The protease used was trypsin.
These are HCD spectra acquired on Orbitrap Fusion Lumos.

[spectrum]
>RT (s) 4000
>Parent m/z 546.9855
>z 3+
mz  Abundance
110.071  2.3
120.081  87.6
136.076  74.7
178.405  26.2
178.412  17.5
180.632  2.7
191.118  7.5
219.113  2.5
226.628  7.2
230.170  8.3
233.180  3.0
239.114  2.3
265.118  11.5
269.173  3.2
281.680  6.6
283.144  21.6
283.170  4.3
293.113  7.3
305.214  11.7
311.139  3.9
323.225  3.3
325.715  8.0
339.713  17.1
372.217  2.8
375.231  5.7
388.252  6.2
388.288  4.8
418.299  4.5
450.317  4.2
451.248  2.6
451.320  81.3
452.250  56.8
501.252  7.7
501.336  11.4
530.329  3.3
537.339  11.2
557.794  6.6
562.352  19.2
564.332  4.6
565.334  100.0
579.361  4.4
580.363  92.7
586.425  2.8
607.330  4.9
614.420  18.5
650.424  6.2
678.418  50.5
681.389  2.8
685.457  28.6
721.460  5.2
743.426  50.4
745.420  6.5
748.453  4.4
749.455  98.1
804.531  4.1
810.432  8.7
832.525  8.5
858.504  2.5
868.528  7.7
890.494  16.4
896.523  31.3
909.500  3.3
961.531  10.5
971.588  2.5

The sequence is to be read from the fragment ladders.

Precursor at m/z 546.9855 and 3+, hence neutral mass 1637.935 Da.

y ladder, starting at 19.018 for water plus a proton, read from the C-terminus:
y1 451.320: +432.302 = K(+304.21)
y2 580.363: +129.043 = E
y3 743.426: +163.063 = Y
y4 890.494: +147.068 = F
y5 961.531: +71.037 = A
Step from the last y ion to MH+: 677.41 = a gap, not read here

Here is the b series, read from the N-terminus and starting from a proton (1.007):
b1 452.250: +451.243 = M(+15.99) with the terminal +304.21
b2 565.334: +113.084 = L/I
b3 678.418: +113.084 = L/I
b4 749.455: +71.037 = A
b5 896.523: +147.068 = F
Remainder from the last b ion to MH+ minus water: 724.41 = a gap, not read here

The spectrum matches [TMTpro]-M[Oxidation]LLAFYEK[TMTpro], whose calculated mass is 1637.935 Da. Telling L from I takes more than these masses.

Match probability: 0.99
Fragment assignments: imm F (120.08); imm Y (136.08); internal-AF-CO (191.12); internal-AF (219.11); internal-YE-CO (265.12); y2-H2O++ (281.68); internal-FY-CO (283.14); internal-YE (293.11); intact tag (305.21); internal-FY (311.14); y3++ (372.22); y1 (451.32); b1 (452.25); b2-CH4SO (501.34); a2 (537.34); y2-H2O (562.35); b2 (565.33); y2 (580.36); b3-CH4SO (614.42); a3 (650.42); b3 (678.42); b4-CH4SO (685.46); a4 (721.46); y3 (743.43); b4 (749.46); b5-CH4SO (832.53); a5 (868.53); y4 (890.49); b5 (896.52); y5 (961.53)